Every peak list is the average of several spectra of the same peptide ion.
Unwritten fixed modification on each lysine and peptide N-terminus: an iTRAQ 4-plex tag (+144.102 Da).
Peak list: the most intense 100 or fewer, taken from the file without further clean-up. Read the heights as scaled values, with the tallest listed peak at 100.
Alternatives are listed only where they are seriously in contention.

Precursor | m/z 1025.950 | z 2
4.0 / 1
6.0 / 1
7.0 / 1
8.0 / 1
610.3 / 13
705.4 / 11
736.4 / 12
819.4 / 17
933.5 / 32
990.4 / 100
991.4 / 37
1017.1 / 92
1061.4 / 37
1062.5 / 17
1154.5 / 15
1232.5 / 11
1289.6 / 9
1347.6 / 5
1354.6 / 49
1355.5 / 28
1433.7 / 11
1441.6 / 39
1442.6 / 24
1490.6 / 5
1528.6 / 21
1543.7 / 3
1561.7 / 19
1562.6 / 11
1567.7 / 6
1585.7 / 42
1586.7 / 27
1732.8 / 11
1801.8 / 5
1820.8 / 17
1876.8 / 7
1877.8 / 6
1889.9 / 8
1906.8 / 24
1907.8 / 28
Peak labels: 610.3 -> b5, 705.4 -> y8, 736.4 -> b7-H2O, 819.4 -> y10, 933.5 -> y12, 990.4 -> y13, 991.4 -> y13 13C, 1017.1 -> p-H2O++, 1061.4 -> b10, 1062.5 -> b10 13C, 1232.5 -> b13, 1289.6 -> b14, 1354.6 -> y17, 1355.5 -> y17 13C, 1433.7 -> b16, 1441.6 -> y18, 1442.6 -> y18 13C, 1490.6 -> b17, 1528.6 -> y19, 1543.7 -> b18-H2O, 1561.7 -> b18, 1562.6 -> b18 13C, 1567.7 -> y20-H2O, 1585.7 -> y20, 1586.7 -> y20 13C, 1732.8 -> y21, 1801.8 -> y22-H2O, 1876.8 -> b22, 1877.8 -> b22 13C
Proposed peptide: SSFGSSGSGYGGGGGSGAGSGNR 99%
Molecular formula: C78[13C]3H123N28[15N]O34 | Cleavages seen: 14 of 22 | Source protein: RNA-binding protein CP29B, chloroplastic (CP29B, Q9ZUU4) | Residues: 183-205 | Protein's organism: Arabidopsis thaliana | Order not shown by the fragments: S1-S2, G7-Y10, G19-N22

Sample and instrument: The sample under study is from Arabidopsis thaliana. Ion dissociation was performed by CID. Fragment masses are of low resolution, good to about 0.5 m/z.